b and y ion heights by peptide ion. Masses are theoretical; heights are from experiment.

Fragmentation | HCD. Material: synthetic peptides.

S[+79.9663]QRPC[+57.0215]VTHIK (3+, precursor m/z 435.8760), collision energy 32
mz 147.1128 rel 53 ion y1
mz 199.1315 rel 6 ion y3++
mz 249.6554 rel 10 ion y4++
mz 260.1969 rel 50 ion y2
mz 299.1896 rel 3 ion y5++
mz 397.2558 rel 38 ion y3
mz 427.7313 rel 45 ion y7++
mz 498.3035 rel 100 ion y4
mz 505.7818 rel 81 ion y8++
mz 569.8111 rel 34 ion y9++
mz 597.3719 rel 33 ion y5
mz 757.4025 rel 20 ion y6
mz 854.4553 rel 22 ion y7

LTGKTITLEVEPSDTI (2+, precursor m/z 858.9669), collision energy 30
mz 132.1019 rel 2 ion y1
mz 215.1390 rel 14 ion b2
mz 233.1496 rel 17 ion y2
mz 348.1765 rel 3 ion y3
mz 400.2554 rel 2 ion b4
mz 435.2086 rel 2 ion y4
mz 501.3031 rel 9 ion b5
mz 528.8186 rel 1 ion b10++
mz 532.2613 rel 100 ion y5
mz 593.3399 rel 2 ion b11++
mz 614.3872 rel 18 ion b6
mz 661.3039 rel 9 ion y6
mz 715.4349 rel 10 ion b7
mz 828.5189 rel 10 ion b8
mz 957.5615 rel 14 ion b9
mz 1056.6299 rel 16 ion b10
mz 1185.6725 rel 32 ion b11
mz 1484.7843 rel 2 ion b14
mz 1502.7948 rel 2 ion y14

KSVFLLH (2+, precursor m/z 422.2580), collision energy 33
mz 156.0768 rel 100 ion y1
mz 216.1343 rel 4 ion b2
mz 269.1608 rel 31 ion y2
mz 315.2027 rel 3 ion b3
mz 382.2449 rel 7 ion y3
mz 462.2711 rel 2 ion b4
mz 529.3133 rel 11 ion y4
mz 575.3552 rel 5 ion b5
mz 628.3817 rel 5 ion y5
mz 688.4392 rel 2 ion b6
mz 715.4138 rel 12 ion y6

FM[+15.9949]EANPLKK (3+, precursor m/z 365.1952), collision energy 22
mz 147.1128 rel 19 ion y1
mz 243.1759 rel 100 ion y4++
mz 275.2078 rel 31 ion y2
mz 295.1111 rel 41 ion b2
mz 300.1974 rel 5 ion y5++
mz 335.7159 rel 11 ion y6++
mz 388.2918 rel 21 ion y3
mz 400.2372 rel 53 ion y7++
mz 424.1537 rel 39 ion b3
mz 473.7549 rel 91 ion y8++
mz 485.3446 rel 88 ion y4
mz 495.1908 rel 37 ion b4
mz 599.3875 rel 9 ion y5
mz 609.2337 rel 22 ion b5
mz 670.4246 rel 9 ion y6
mz 706.2865 rel 2 ion b6
mz 799.4672 rel 2 ion y7

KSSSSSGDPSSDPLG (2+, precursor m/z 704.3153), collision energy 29
mz 189.1234 rel 4 ion y2
mz 286.1761 rel 80 ion y3
mz 401.2031 rel 8 ion y4
mz 460.7014 rel 3 ion b10++
mz 477.2303 rel 3 ion b5
mz 561.7309 rel 16 ion b12++
mz 564.2624 rel 2 ion b6
mz 610.2573 rel 35 ion b13++
mz 621.2839 rel 2 ion b7
mz 666.7993 rel 8 ion b14++
mz 672.3199 rel 18 ion y7
mz 736.3108 rel 51 ion b8
mz 833.3635 rel 3 ion b9
mz 920.3956 rel 8 ion b10
mz 1007.4276 rel 8 ion b11
mz 1122.4546 rel 100 ion b12
mz 1192.4965 rel 2 ion y13

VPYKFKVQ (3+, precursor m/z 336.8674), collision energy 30
mz 147.0764 rel 65 ion y1
mz 246.1448 rel 33 ion y2
mz 325.2052 rel 6 ion y5++
mz 374.2398 rel 47 ion y3
mz 382.2287 rel 13 ion b6++
mz 406.7369 rel 20 ion y6++
mz 455.2633 rel 43 ion y7++
mz 521.3082 rel 78 ion y4
mz 649.4032 rel 100 ion y5
mz 763.4501 rel 7 ion b6
mz 812.4665 rel 47 ion y6

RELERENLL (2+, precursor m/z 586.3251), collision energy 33
mz 132.1019 rel 26 ion y1
mz 245.1860 rel 28 ion y2
mz 286.1510 rel 26 ion b2
mz 342.6930 rel 43 ion b5++
mz 399.2350 rel 24 ion b3
mz 407.2143 rel 45 ion b6++
mz 464.2358 rel 100 ion b7++
mz 520.7778 rel 53 ion b8++
mz 528.2776 rel 78 ion b4
mz 644.3726 rel 60 ion y5
mz 773.4152 rel 29 ion y6
mz 886.4993 rel 76 ion y7
mz 1015.5419 rel 84 ion y8

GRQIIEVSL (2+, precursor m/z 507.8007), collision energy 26
mz 132.1019 rel 20 ion y1
mz 219.1339 rel 86 ion y2
mz 284.6819 rel 2 ion b5++
mz 318.2024 rel 7 ion y3
mz 342.1884 rel 5 ion b3
mz 349.2032 rel 10 ion b6++
mz 398.7374 rel 14 ion b7++
mz 442.2534 rel 14 ion b8++
mz 447.2449 rel 3 ion y4
mz 455.2725 rel 5 ion b4
mz 568.3566 rel 23 ion b5
mz 697.3992 rel 60 ion b6
mz 796.4676 rel 100 ion b7
mz 883.4996 rel 29 ion b8

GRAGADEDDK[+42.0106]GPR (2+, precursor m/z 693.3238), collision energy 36
mz 175.1190 rel 8 ion y1
mz 214.1299 rel 15 ion b2
mz 272.1717 rel 4 ion y2
mz 285.1670 rel 3 ion b3
mz 329.1932 rel 11 ion y3
mz 499.2987 rel 100 ion y4
mz 528.2525 rel 45 ion b6
mz 614.3256 rel 36 ion y5
mz 657.2951 rel 3 ion b7
mz 729.3526 rel 13 ion y6
mz 772.3220 rel 25 ion b8
mz 858.3952 rel 38 ion y7
mz 887.3489 rel 74 ion b9
mz 973.4221 rel 14 ion y8
mz 1044.4592 rel 8 ion y9
mz 1057.4545 rel 9 ion b10
mz 1101.4807 rel 21 ion y10
mz 1114.4760 rel 15 ion b11
mz 1172.5178 rel 23 ion y11
mz 1211.5287 rel 3 ion b12

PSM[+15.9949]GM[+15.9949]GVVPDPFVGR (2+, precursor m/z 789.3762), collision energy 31
mz 175.1190 rel 1 ion y1
mz 185.0921 rel 2 ion b2
mz 232.1404 rel 7 ion y2
mz 331.2088 rel 2 ion y3
mz 332.1275 rel 5 ion b3
mz 389.1489 rel 1 ion b4
mz 536.1843 rel 3 ion b5
mz 575.3300 rel 100 ion y5
mz 692.2742 rel 10 ion b7
mz 787.4097 rel 49 ion y7
mz 791.3427 rel 15 ion b8
mz 886.4781 rel 27 ion y8
mz 985.5466 rel 4 ion y9
mz 1003.4223 rel 10 ion b10
mz 1042.5680 rel 15 ion y10
mz 1246.6249 rel 7 ion y12

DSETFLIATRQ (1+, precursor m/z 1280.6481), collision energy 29
mz 303.1775 rel 2 ion y2
mz 332.1089 rel 1 ion b3
mz 404.2252 rel 4 ion y3
mz 433.1565 rel 3 ion b4
mz 475.2623 rel 5 ion y4
mz 580.2249 rel 10 ion b5
mz 588.3464 rel 2 ion y5
mz 693.3090 rel 22 ion b6
mz 701.4304 rel 3 ion y6
mz 806.3931 rel 10 ion b7
mz 848.4988 rel 4 ion y7
mz 877.4302 rel 6 ion b8
mz 949.5466 rel 26 ion y8
mz 978.4778 rel 3 ion b9
mz 1078.5891 rel 1 ion y9
mz 1134.5790 rel 27 ion b10
mz 1165.6212 rel 100 ion y10

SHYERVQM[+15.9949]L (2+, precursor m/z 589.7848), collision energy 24
mz 225.0982 rel 82 ion b2
mz 279.1373 rel 15 ion y2
mz 388.1616 rel 15 ion b3
mz 407.1959 rel 5 ion y3
mz 450.7198 rel 8 ion b7++
mz 506.2643 rel 2 ion y4
mz 517.2042 rel 4 ion b4
mz 524.2375 rel 50 ion b8++
mz 546.2687 rel 21 ion y8++
mz 662.3654 rel 6 ion y5
mz 673.3052 rel 4 ion b5
mz 772.3737 rel 11 ion b6
mz 791.4080 rel 23 ion y6
mz 900.4323 rel 20 ion b7
mz 954.4713 rel 100 ion y7

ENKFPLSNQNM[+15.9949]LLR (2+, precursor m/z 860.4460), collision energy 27
mz 175.1190 rel 5 ion y1
mz 244.0928 rel 4 ion b2
mz 288.2030 rel 2 ion y2
mz 372.1878 rel 16 ion b3
mz 401.2871 rel 1 ion y3
mz 519.2562 rel 60 ion b4
mz 601.3215 rel 10 ion y10++
mz 616.3090 rel 1 ion b5
mz 662.3654 rel 3 ion y5
mz 674.8557 rel 13 ion y11++
mz 729.3930 rel 2 ion b6
mz 738.9032 rel 11 ion y12++
mz 790.4240 rel 2 ion y6
mz 795.9247 rel 7 ion y13++
mz 816.4250 rel 1 ion b7
mz 904.4669 rel 6 ion y7
mz 991.4990 rel 11 ion y8
mz 1104.5830 rel 4 ion y9
mz 1201.6357 rel 100 ion y10
mz 1348.7042 rel 16 ion y11